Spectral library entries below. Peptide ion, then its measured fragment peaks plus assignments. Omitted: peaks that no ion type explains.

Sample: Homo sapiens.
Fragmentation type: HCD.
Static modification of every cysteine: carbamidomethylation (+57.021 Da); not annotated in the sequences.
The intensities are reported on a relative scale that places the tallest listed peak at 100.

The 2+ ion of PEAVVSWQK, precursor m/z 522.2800
129.103 = 20 "y1-H2O"; 130.087 = 11 "y1-NH3"; 147.113 = 18 "y1"; 159.093 = 16 "W immonium"; 171.114 = 4 "internal-AV"
199.109 = 75 "a2"; 201.087 = 3 "internal-EA"; 227.104 = 76 "b2"; 257.162 = 12 "y2-H2O"; 258.146 = 17 "y2-NH3"
274.120 = 6 "internal-SW"; 275.171 = 19 "y2"; 298.142 = 56 "b3"; 369.216 = 16 "a4"; 397.209 = 21 "b4"
461.254 = 19 "y3"; 496.282 = 6 "b5"; 548.286 = 36 "y4"; 583.316 = 4 "b6"; 647.351 = 43 "y5"
729.408 = 4 "y6-NH3"; 746.426 = 22 "y6"; 800.429 = 4 "y7-NH3"; 817.460 = 100 "y7"; 946.496 = 53 "y8"
Posterior probability: 0.99

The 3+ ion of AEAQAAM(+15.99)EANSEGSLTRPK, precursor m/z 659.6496
173.092 = 74 "a2"; 183.077 = 15 "b2-H2O"; 200.103 = 37 "internal-AQ"; 201.087 = 100 "b2"; 244.165 = 16 "y2"
271.140 = 15 "internal-AQA"; 272.123 = 18 "b3"; 348.121 = 9 "internal-AM(+15.99)E"; 400.182 = 10 "b4"; 471.221 = 9 "b5"
501.316 = 17 "y4"; 580.311 = 13 "y11(2+)"; 614.399 = 11 "y5"; 644.829 = 14 "y12(2+)"; 686.346 = 8 "y13-CH4SO(2+)"
701.430 = 11 "y6"; 718.346 = 24 "y13(2+)"; 721.863 = 18 "y14-CH4SO(2+)"; 722.366 = 22 "y14-CH4SO(2+) isotope"; 753.865 = 56 "y14(2+)"
757.382 = 39 "y15-CH4SO(2+)"; 758.460 = 51 "y7"; 780.384 = 10 "y15-H2O(2+)"; 789.381 = 75 "y15(2+)"; 821.414 = 11 "y16-CH4SO(2+)"
844.407 = 10 "y16-H2O(2+)"; 844.900 = 20 "y16-NH3(2+)"; 853.413 = 17 "y16(2+)"; 856.931 = 27 "y17-CH4SO(2+)"; 887.503 = 18 "y8"
888.935 = 55 "y17(2+)"; 974.526 = 20 "y9"; 1088.562 = 28 "y10"; 1159.601 = 14 "y11"; 1288.658 = 11 "y12"
Posterior probability: 0.99